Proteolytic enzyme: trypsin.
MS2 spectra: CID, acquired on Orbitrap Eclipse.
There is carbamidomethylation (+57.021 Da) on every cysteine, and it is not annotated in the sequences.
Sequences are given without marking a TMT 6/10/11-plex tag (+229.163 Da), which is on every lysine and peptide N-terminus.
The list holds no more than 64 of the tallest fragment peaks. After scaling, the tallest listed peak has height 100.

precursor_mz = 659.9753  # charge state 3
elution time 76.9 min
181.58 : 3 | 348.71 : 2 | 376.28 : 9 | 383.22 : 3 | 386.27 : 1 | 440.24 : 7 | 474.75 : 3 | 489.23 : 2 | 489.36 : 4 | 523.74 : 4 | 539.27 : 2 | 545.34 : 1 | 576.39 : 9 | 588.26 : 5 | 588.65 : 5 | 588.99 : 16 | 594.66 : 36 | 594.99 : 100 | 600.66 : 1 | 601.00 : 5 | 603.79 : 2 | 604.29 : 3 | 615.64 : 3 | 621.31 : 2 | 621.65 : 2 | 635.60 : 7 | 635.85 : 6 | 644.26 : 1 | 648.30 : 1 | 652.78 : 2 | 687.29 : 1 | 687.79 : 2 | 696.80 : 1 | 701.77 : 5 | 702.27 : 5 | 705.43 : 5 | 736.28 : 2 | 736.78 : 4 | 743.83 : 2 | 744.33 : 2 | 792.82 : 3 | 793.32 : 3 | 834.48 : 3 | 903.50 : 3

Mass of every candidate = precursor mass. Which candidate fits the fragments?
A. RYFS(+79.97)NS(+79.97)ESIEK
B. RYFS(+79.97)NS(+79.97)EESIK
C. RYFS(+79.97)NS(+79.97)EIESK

(B)
In terms of matched b and y ions, the counts are 6 for A, 9 for B and 6 for C.

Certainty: very strong, 99%
Fragment assignments: 348.71 -> b3++ | 376.28 -> y1 | 383.22 -> b4-H3PO4++ | 386.27 -> b1 | 440.24 -> b5-H3PO4++ | 489.23 -> b5++ | 489.36 -> y2 | 523.74 -> b6-H3PO4++ | 576.39 -> y3 | 588.26 -> b7-H3PO4++ | 652.78 -> b8-H3PO4++ | 701.77 -> b8++ | 702.27 -> b8++ 13C | 705.43 -> y4 | 736.28 -> b9-H2O++ | 736.78 -> b9-H2O++ 13C | 792.82 -> b10-H2O++ | 793.32 -> b10-H2O++ 13C | 834.48 -> y5 | 903.50 -> y6-H3PO4